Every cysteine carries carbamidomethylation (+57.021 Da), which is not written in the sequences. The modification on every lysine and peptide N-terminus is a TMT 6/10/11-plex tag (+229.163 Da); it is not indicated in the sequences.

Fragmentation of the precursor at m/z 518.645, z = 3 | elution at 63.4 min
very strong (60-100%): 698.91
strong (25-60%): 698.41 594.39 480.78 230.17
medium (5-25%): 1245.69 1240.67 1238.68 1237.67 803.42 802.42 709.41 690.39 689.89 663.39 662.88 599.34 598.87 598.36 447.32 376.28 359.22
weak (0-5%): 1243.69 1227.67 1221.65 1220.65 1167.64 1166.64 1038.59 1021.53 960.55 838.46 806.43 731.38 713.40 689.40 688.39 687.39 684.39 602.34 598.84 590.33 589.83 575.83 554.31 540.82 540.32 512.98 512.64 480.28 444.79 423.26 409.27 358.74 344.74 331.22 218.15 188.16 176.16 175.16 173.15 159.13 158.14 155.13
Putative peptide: EKEDFAK (confidence 0.99)
Modified residues: only the fixed ones | Protein: Protein GrpE (grpE, B8FUN5) | Residues: 99-105 | Species: Desulfitobacterium hafniense | Observed mass: 1552.913 Da | Stretches of unproven order: none
Identified fragments:
m/z 376.28: y1
m/z 447.32: y2
m/z 594.39: y3
m/z 709.41: y4
m/z 838.46: y5
m/z 598.36: y6^2
m/z 359.22: b1
m/z 358.74: b2^2
m/z 423.26: b3^2
m/z 960.55: b4
m/z 480.78: b4^2
m/z 554.31: b5^2
m/z 589.83: b6^2
m/z 331.22: a1
m/z 512.64: precursor-18^3
m/z 602.34: KED internal
m/z 230.17: whole tag
m/z 590.33: b6^2 M+1
m/z 598.87: y6^2 M+1

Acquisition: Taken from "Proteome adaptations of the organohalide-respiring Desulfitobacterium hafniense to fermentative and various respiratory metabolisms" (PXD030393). The biological source of the sample is Desulfitobacterium hafniense DCB-2. Recorded for this sample: strain: DCB-2; material: cells; extract: OFF-Gel peptide fraction; fraction: 02. The protease used was trypsin. Fragment spectra were generated by HCD and measured on Orbitrap Fusion Lumos.